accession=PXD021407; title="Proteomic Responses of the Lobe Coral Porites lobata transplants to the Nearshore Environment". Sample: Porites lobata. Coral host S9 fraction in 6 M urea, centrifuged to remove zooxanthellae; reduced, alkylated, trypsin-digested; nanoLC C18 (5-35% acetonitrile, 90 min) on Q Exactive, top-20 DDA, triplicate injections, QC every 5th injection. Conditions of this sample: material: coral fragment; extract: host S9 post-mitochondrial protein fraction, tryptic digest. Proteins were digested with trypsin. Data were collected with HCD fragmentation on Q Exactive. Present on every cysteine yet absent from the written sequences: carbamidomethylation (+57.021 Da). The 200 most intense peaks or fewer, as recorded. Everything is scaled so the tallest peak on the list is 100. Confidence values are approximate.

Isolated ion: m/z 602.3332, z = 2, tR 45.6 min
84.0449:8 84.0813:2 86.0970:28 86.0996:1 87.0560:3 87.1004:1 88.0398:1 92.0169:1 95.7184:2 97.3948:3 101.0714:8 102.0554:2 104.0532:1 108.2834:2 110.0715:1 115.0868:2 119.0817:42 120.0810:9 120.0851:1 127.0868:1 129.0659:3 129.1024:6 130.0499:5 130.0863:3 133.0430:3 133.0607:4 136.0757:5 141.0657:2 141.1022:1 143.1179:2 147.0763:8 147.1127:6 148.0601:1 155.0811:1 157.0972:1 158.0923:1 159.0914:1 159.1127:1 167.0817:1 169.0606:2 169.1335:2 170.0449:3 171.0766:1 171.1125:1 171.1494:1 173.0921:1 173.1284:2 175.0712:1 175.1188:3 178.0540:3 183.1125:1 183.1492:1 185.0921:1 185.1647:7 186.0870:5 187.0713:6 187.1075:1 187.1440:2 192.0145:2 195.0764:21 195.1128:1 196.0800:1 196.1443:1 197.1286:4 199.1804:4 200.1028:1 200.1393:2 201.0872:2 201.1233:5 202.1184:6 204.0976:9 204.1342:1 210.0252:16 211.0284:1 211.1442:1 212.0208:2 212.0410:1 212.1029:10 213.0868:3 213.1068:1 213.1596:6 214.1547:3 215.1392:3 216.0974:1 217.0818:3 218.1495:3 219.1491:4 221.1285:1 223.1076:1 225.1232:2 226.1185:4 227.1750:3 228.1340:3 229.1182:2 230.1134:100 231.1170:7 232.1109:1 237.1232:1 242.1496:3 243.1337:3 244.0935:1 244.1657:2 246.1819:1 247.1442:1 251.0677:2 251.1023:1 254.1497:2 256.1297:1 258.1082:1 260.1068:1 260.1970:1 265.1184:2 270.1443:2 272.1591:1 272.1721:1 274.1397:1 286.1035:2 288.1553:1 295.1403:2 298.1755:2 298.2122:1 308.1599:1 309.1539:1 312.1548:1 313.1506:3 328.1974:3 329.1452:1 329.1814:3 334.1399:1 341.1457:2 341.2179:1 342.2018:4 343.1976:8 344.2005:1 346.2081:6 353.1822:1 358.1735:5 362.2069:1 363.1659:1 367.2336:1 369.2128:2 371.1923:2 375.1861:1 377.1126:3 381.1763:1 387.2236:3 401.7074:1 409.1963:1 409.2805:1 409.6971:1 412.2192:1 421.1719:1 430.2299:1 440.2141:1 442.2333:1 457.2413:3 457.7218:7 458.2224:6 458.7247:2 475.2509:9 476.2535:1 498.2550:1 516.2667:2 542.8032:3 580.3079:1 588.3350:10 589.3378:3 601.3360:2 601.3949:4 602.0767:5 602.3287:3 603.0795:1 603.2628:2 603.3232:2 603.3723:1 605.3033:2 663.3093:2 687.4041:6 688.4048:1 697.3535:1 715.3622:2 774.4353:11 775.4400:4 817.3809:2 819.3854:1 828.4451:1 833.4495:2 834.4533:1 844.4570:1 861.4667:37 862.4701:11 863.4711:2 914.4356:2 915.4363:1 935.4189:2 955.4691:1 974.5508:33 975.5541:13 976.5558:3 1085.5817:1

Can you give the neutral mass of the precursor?
Result 1202.652 Da; calc: (m/z − 1.00728) × 2.

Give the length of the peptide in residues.
Its length is 11 residues.

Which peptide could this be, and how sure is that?
TQISSVIEQAK
Reliability: very strong, 99%

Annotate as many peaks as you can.
230.1134 (b2), 861.4667 (y8), 974.5508 (y9), 86.0970 (imm(L/I)), 975.5541 (y9 M+1), 774.4353 (y7), 862.4701 (y8 M+1), 588.3350 (y5), 212.1029 (b2-H2O), 475.2509 (y4), 147.0763 (int. SS-CO), 343.1976 (b3), 84.0449 (imm(E-H2O)), 101.0714 (imm(Q)), 185.1647 (int. VI-CO), 231.1170 (b2 M+1), 147.1127 (y1), 202.1184 (a2), 687.4041 (y6), 346.2081 (y3), 213.1596 (int. VI), 129.1024 (y1-H2O), 201.1233 (y2-NH3), 342.2018 (int. VIE), 775.4400 (y7 M+1), 213.0868 (b2-NH3), 329.1814 (y3-NH3), 328.1974 (y3-H2O), 242.1496 (int. QI), 218.1495 (y2), 243.1337 (int. IE), 457.2413 (y4-H2O), 130.0863 (y1-NH3), 589.3378 (y5 M+1), 976.5558 (y9 M+2), 214.1547 (int. QI-CO), 602.3287 (precursor++), 387.2236 (int. ISSV), 542.8032 (y10-H2O++), 215.1392 (int. IE-CO), 102.0554 (imm(E)), 371.1923 (int. IEQ), 863.4711 (y8 M+2), 225.1232 (int. IE-H2O), 84.0813 (imm(K-NH3)), 200.1393 (y2-H2O), 270.1443 (int. ISS-H2O), 256.1297 (int. SSV-H2O), 274.1397 (int. SSV), 476.2535 (y4 M+1), 288.1553 (int. ISS), 1085.5817 (y10-NH3), 200.1028 (int. QA), 159.1127 (int. SV-CO), 688.4048 (y6 M+1), 87.1004 (imm(L/I) M+1), 412.2192 (b4-H2O), 430.2299 (b4), 187.1075 (int. SV), 258.1082 (int. EQ), 344.2005 (b3 M+1), 175.0712 (int. SS), 353.1822 (int. IEQ-H2O), 213.1068 (b2-H2O M+1), 329.1452 (int. EQA)

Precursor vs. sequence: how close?
By calculation the m/z is 602.3326, which means an error of +1.0 ppm.

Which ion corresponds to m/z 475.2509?
At m/z 475.2509: y4, corresponding to the last 4 residues (EQAK), charge 1+.

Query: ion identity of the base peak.
m/z 230.1134 corresponds to b2, i.e. the first 2 residues (TQ), charge 1+.